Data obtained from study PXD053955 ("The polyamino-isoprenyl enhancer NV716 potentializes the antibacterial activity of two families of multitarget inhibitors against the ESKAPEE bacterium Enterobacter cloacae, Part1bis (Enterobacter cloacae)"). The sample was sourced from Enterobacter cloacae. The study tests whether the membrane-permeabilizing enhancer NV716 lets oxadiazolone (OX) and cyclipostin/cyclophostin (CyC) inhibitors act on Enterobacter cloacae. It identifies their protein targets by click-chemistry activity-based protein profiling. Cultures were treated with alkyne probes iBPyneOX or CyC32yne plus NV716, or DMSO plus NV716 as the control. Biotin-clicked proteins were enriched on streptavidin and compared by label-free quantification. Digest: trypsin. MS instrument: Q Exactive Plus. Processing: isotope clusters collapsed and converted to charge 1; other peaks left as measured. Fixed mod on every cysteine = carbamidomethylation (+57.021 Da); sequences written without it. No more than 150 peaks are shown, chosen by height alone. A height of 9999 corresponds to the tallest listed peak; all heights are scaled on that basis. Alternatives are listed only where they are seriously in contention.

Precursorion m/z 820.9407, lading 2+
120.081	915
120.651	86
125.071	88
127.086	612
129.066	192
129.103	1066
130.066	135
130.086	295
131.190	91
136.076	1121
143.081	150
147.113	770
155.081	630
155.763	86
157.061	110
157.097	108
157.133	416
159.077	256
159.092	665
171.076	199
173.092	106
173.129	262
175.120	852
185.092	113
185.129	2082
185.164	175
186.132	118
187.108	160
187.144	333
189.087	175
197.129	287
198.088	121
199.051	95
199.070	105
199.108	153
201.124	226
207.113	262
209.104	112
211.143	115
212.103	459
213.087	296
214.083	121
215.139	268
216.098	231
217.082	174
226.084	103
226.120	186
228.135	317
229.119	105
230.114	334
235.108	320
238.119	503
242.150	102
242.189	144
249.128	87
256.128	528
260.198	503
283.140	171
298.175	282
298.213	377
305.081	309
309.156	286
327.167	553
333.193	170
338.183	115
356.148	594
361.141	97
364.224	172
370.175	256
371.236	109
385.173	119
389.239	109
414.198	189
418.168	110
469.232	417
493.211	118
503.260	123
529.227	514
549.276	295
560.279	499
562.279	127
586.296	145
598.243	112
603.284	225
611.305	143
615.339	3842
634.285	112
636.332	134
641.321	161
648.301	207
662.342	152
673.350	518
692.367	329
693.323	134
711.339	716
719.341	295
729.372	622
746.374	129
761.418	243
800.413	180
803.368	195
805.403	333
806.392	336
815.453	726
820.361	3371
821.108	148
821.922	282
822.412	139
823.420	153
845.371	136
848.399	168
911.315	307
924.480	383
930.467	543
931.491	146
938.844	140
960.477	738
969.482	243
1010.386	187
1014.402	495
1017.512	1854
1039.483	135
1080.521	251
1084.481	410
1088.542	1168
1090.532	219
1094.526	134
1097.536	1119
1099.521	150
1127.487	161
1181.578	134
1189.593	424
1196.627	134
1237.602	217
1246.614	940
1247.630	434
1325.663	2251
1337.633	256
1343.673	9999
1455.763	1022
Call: LALPGTASDTVPEEIK
Conf.: very likely
Other contenders: n/a
Chemical formula: C72H121N17O26; Error: -0.0 ppm; Explained intensity: 55%; Observed mass: 1639.867 Da; Order taken from the database: L1-A2, T10-V11, P12-E13
Ion assignments: 127.086: int PG-CO, 129.103: y1-H2O, 130.086: y1-NH3, 147.113: y1, 155.081: int PG, 157.133: a2, 159.077: int GT, 173.092: int TA, 173.129: int TV-CO, 185.129: b2, 186.132: b2 M+1, 189.087: int DT-CO, 197.129: int VP, 199.070: int DT-H2O, 201.124: int TV, 211.143: int LP, 212.103: int GTA-H2O, 217.082: int DT, 230.114: int GTA, 238.119: int PGT-H2O, 242.189: y2-H2O, 256.128: int PGT, 260.198: y2, 298.175: int TVP, 298.213: b3, 327.167: int PGTA, 356.148: int PEE, 371.236: y3-H2O, 389.239: y3, 414.198: int PGTAS, 469.232: int PEEI, 529.227: int PGTASD, 586.296: y11-H2O²⁺, 615.339: y5, 815.453: y7, 930.467: y8, 1017.512: y9, 1088.542: y10, 1189.593: y11, 1246.614: y12, 1325.663: y13-H2O, 1343.673: y13